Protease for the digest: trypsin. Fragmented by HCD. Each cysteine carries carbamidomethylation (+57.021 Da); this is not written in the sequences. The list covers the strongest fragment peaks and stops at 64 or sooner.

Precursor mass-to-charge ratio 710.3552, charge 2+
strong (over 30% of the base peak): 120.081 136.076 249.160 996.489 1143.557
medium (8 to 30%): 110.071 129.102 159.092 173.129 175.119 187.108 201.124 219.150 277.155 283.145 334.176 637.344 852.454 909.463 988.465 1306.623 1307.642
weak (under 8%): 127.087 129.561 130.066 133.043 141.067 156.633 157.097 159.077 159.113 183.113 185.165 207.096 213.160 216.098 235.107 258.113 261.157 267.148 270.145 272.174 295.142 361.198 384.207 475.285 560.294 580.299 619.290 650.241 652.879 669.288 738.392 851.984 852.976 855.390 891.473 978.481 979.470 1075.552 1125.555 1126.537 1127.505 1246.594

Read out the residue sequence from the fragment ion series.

Precursor neutral mass is 1418.696 Da (m/z 710.3552, charge state 2+).

Here is the y series, read from the C-terminus and starting from water plus a proton (19.018):
y1 175.119: +156.101 = R
y2 361.198: +186.079 = W
y4 637.344: +276.146 = tentatively L/I + Y, order unknown
y5 738.392: +101.048 = T
y7 909.463: +171.071 = tentatively G + N, order unknown
y8 996.489: +87.026 = S
y9 1143.557: +147.068 = F
y10 1306.623: +163.066 = Y
The whole peptide (MH+) lies 113.08 above the last y ion, matching L/I

Partial sequence: LYFS[171.071 Da]T[276.146 Da]WR. L = Leu or Ile.

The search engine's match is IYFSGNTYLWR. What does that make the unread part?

171.071: GN, 171.064 by calculation
276.146: YL, 276.147 by calculation
Peptide mass: 1418.698 Da (calculated).

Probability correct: 0.99
Peak annotations:
- 120.081: imm(F)
- 136.076: imm(Y)
- 159.092: imm(W)
- 175.119: y1
- 216.098: internal NT
- 235.107: internal FS
- 249.160: a2
- 277.155: b2
- 361.198: y2
- 637.344: y4
- 738.392: y5
- 909.463: y7
- 978.481: y8-H2O
- 979.470: y8-NH3
- 996.489: y8
- 1125.555: y9-H2O
- 1126.537: y9-NH3
- 1143.557: y9
- 1306.623: y10